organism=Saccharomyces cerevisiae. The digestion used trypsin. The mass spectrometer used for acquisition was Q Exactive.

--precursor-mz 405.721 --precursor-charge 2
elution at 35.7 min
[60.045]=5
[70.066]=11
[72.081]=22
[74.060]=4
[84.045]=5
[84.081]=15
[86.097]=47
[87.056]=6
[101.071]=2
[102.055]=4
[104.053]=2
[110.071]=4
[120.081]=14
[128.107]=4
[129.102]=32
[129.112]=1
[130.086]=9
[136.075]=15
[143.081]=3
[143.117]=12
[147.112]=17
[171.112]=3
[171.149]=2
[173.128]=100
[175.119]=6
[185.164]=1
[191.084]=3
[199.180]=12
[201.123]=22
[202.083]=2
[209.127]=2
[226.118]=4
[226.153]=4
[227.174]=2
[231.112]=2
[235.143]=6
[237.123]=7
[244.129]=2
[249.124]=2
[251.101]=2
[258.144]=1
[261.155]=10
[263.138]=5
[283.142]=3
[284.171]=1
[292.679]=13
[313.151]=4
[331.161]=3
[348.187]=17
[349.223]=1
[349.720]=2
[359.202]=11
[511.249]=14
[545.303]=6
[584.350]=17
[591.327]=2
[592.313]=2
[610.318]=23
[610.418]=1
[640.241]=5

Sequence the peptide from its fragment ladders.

The precursor sits at m/z 405.721 with charge 2+, so the neutral mass is 809.427 Da.

y series (read from the C-terminus; start 19.018, water plus a proton):
y1 147.112: +128.094 = K
y2 261.155: +114.043 = N
y3 348.187: +87.032 = S
y4 511.249: +163.062 = Y
y5 610.318: +99.069 = V
Intact peptide (MH+) less the final y ion: 200.12 = maybe L/I + S, or T + V; order not shown

So far the sequence reads <200.12>VYSNK, with masses in place of the unread parts.

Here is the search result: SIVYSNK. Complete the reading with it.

The gap of 200.12 is SI, calculated 200.116.
Its calculated mass is 809.428 Da, and the precursor gives 809.427.

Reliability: very strong
Fragment matches:
a1	60.05
imm. V	72.08
imm. K-NH3	84.08
imm. L/I	86.10
imm. N	87.06
y1-H2O	129.10
y1-NH3	130.09
imm. Y	136.08
y1	147.11
a2	173.13
b2	201.12
SN internal	202.08
VY-CO internal	235.14
y2-NH3	244.13
YS internal	251.10
y2	261.16
VY internal	263.14
y3-NH3	331.16
y3	348.19
y4	511.25
y5-H2O	592.31
y5	610.32